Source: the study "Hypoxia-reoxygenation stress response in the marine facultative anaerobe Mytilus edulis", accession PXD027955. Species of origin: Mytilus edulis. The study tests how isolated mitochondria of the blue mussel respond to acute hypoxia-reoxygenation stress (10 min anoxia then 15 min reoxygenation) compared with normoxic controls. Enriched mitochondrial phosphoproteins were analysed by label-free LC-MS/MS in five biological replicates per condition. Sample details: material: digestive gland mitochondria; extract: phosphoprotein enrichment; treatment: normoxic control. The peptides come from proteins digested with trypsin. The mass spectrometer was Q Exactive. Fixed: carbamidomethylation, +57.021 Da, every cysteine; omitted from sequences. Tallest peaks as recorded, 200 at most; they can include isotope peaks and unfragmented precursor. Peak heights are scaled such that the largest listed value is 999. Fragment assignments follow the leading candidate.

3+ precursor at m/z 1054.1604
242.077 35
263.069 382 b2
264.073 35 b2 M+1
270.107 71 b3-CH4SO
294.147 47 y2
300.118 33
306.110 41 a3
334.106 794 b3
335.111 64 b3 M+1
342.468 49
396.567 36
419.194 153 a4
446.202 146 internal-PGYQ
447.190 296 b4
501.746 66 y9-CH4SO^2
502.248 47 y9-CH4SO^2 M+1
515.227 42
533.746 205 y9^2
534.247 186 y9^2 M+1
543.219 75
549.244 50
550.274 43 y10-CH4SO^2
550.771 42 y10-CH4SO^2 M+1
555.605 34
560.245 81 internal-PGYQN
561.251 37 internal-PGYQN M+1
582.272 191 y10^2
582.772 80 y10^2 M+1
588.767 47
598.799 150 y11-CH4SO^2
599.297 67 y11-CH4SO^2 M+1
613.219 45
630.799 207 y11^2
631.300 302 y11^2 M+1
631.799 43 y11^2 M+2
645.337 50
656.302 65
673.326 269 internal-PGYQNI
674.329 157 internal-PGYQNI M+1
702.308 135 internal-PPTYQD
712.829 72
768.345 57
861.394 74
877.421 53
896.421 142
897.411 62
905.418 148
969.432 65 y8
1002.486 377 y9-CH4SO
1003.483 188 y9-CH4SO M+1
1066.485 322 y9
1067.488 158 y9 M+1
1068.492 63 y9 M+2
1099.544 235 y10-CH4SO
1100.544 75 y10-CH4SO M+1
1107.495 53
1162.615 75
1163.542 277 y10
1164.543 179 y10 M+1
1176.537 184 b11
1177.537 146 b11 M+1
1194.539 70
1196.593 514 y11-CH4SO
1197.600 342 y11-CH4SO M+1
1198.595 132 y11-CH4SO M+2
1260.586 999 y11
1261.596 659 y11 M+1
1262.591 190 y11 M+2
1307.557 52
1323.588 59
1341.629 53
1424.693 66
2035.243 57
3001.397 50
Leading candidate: M(ox)DAIPGYQNIGFTESFLPPPPTYQDAM(ox)K (0.90)
Chemical formula: C143H210N32O45S2 | Monoisotopic mass: 3159.4569 Da | Bonds covered: 9 of 27 | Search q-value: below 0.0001 | Residues the ladder does not order: M1-D2, P5-G11, F12-L17, P21-A26, M27-K28